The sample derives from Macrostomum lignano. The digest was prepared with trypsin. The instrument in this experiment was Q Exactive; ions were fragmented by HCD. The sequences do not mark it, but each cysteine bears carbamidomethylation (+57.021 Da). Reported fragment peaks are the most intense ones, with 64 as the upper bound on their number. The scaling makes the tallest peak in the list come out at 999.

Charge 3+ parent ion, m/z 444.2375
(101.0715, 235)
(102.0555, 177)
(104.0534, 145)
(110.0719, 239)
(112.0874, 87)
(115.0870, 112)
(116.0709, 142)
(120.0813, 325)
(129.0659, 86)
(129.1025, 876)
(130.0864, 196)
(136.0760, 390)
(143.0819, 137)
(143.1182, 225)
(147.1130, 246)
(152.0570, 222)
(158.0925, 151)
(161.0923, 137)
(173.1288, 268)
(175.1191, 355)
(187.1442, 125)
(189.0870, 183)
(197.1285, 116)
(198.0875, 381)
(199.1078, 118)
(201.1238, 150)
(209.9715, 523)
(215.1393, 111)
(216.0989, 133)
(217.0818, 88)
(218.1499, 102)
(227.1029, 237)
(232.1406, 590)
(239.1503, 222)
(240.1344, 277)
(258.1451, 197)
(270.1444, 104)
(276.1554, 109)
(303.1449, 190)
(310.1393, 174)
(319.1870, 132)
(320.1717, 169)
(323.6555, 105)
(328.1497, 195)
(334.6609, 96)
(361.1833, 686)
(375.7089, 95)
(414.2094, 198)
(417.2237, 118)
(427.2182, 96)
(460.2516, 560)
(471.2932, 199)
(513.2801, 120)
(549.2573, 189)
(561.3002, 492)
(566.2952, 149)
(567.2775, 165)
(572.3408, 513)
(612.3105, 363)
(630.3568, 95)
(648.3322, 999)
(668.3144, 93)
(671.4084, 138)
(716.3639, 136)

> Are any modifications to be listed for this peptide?
No reportable modification.

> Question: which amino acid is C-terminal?
R (arginine).

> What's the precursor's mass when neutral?
(m/z − 1.00728) × 3 = 1329.691 Da.

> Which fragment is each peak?
175.1191 is y1 +R; 232.1406 is y2 +G; 361.1833 is y3 +E; 460.2516 is y4 +V; 561.3002 is y5 +T; 648.3322 is y6 +S; 158.0925 is y1-NH3; 239.1503 is b2-H2O; 240.1344 is b2-NH3; 566.2952 is b5-H2O; 567.2775 is b5-NH3; 101.0715 is a1; 310.1393 is PET-H2O internal; 328.1497 is PET internal; 427.2182 is PETV internal; 102.0555 is E immonium; 112.0874 is R-NH3 immonium

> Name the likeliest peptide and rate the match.
QKPETVSTVEGR
Probability correct: 99%
Probable second peptide in the scan: GSAVTGPVAK/2 at m/z 443.75, with 147.1130 is y1; 216.0989 is b3; 218.1499 is y2; 471.2932 is y5; 572.3408 is y6; 671.4084 is y7